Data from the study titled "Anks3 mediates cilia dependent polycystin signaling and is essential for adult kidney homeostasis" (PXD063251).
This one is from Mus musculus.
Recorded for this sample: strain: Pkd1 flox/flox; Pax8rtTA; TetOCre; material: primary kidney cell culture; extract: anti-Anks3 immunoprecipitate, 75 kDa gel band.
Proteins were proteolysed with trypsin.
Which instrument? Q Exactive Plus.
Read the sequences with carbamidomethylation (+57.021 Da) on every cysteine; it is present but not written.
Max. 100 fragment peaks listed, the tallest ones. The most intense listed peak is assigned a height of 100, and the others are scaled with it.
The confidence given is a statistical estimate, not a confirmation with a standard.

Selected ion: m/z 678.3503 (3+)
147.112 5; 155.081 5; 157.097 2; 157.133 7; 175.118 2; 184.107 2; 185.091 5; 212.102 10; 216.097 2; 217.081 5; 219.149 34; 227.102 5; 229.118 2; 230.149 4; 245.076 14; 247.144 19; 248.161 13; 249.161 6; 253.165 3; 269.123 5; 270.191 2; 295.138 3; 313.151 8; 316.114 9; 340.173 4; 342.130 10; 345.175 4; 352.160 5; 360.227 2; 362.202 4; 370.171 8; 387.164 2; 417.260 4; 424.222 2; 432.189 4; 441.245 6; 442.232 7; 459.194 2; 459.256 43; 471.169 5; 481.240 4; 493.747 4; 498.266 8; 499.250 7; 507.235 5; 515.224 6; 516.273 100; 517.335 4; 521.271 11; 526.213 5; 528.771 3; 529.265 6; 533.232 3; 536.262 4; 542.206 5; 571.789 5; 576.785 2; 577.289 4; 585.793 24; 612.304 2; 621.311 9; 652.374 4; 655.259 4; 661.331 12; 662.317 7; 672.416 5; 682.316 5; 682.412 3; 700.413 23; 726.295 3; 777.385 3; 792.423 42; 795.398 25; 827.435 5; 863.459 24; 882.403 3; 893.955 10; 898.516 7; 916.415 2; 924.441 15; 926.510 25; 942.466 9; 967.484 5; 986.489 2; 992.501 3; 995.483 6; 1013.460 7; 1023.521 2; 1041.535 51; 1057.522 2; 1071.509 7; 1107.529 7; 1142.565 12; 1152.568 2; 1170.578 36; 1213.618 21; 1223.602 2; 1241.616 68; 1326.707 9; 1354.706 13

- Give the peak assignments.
  147.112 y1 | 248.161 y2 | 362.202 y3 | 459.256 y4 | 516.273 y5 | 340.173 y6^2+ | 792.423 y7 | 863.459 y8 | 992.501 y9 | 1107.529 y10 | 893.955 y16^2+ | 967.484 y17^2+ | 247.144 b2 | 360.227 b3 | 700.413 b6 | 926.510 b8 | 1041.535 b9 | 521.271 b9^2+ | 1170.578 b10 | 585.793 b10^2+ | 1241.616 b11 | 621.311 b11^2+ | 1354.706 b12 | 230.149 y2-H2O | 345.175 y3-NH3 | 441.245 y4-H2O | 442.232 y4-NH3 | 498.266 y5-H2O | 499.250 y5-NH3 | 661.331 y6-H2O | 662.317 y6-NH3 | 1023.521 b9-H2O | 1152.568 b10-H2O | 576.785 b10-H2O^2+ | 1223.602 b11-H2O | 612.304 b11-H2O^2+ | 219.149 a2 | 672.416 a6 | 898.516 a8 | 1213.618 a11 | 1326.707 a12 | 155.081 internal-GP | 157.097 internal-PS-CO | 184.107 internal-PN-CO | 185.091 internal-PS | 212.102 internal-PN | 216.097 internal-NT | 217.081 internal-ED-CO | 227.102 internal-PE | 245.076 internal-ED | 269.123 internal-GPN | 270.191 internal-LR | 295.138 internal-PNT-H2O | 313.151 internal-PNT | 316.114 internal-DEA | 342.130 internal-PED | 370.171 internal-GPNT | 417.260 internal-FLR | 432.189 internal-YGPN | 471.169 internal-PEDE | 526.213 internal-PSPED | 542.206 internal-PEDEA | 655.259 internal-PSPEDE

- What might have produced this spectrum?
  VFLRPSPEDEAIYGPNTK (very high, 99%)

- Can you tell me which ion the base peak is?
  For m/z 516.273, the assignment is y5: the last 5 residues (GPNTK), charge 1+.

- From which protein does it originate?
  Tight junction protein 2 (Tjp2, Q9Z0U1), residues 474 to 491.

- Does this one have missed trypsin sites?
  No missed sites.

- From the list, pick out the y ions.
  y1, y2, y3, y4, y5, y6, y7, y8, y9, y10, y16 and y17.